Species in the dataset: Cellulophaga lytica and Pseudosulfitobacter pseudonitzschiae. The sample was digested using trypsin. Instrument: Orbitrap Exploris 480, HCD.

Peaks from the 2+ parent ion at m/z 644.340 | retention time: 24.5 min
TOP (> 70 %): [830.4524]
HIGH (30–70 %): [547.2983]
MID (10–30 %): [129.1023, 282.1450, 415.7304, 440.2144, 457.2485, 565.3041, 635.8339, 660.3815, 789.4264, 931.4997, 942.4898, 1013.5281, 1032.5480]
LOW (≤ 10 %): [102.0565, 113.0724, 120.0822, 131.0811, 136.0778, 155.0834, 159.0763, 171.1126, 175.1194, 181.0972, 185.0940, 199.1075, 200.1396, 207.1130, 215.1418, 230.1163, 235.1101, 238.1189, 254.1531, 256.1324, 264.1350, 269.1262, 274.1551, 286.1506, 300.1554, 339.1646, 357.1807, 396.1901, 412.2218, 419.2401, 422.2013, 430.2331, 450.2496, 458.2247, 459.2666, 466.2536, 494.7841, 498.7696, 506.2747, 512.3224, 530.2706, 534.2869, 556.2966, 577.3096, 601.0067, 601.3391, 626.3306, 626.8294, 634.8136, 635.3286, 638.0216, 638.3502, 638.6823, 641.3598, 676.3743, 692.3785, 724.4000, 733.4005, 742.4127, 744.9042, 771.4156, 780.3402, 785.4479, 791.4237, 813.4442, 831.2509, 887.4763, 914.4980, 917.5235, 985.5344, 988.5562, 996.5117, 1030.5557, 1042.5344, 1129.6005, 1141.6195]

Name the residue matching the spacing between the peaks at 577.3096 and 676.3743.
A difference of 99.0647 is observed; it matches valine (V), residue mass 99.0684.

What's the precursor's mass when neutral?
Taking the proton mass 1.00728 off the m/z and then multiplying by 2 gives 1286.665 Da.

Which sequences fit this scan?
GTPTTPGVASPFR
Posterior probability: 99%

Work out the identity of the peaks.
120.0822 -> Imm-F, 131.0811 -> a2, 155.0834 -> int. PG, 159.0763 -> b2, 171.1126 -> int. VA, 175.1194 -> y1, 181.0972 -> int. TP-H2O, 185.0940 -> int. SP, 199.1075 -> int. TP, 238.1189 -> b3-H2O, 256.1324 -> b3, 282.1450 -> int. TPT-H2O, 300.1554 -> int. TPT, 339.1646 -> b4-H2O, 357.1807 -> b4, 412.2218 -> int. PGVAS, 415.7304 -> y8²⁺, 419.2401 -> y3, 430.2331 -> a5, 440.2144 -> b5-H2O, 457.2485 -> y9-H2O²⁺, 458.2247 -> b5, 466.2536 -> y9²⁺, 506.2747 -> y4, 556.2966 -> y11-H2O²⁺, 565.3041 -> y11²⁺, 577.3096 -> y5, 635.3286 -> prec-H2O²⁺, 676.3743 -> y6, 733.4005 -> y7, 830.4524 -> y8, 931.4997 -> y9, 1032.5480 -> y10, 1129.6005 -> y11
Apparently also in the isolation window: ERIIETAEAKEIPFQR (3+, m/z 644.02): 286.1506 -> b2, 450.2496 -> y3, 512.3224 -> b4, 547.2983 -> y4, 641.3598 -> b5, 660.3815 -> y5, 742.4127 -> b6, 789.4264 -> y6, 813.4442 -> b7, 917.5235 -> y7, 942.4898 -> b8, 988.5562 -> y8, 1013.5281 -> b9, 1141.6195 -> b10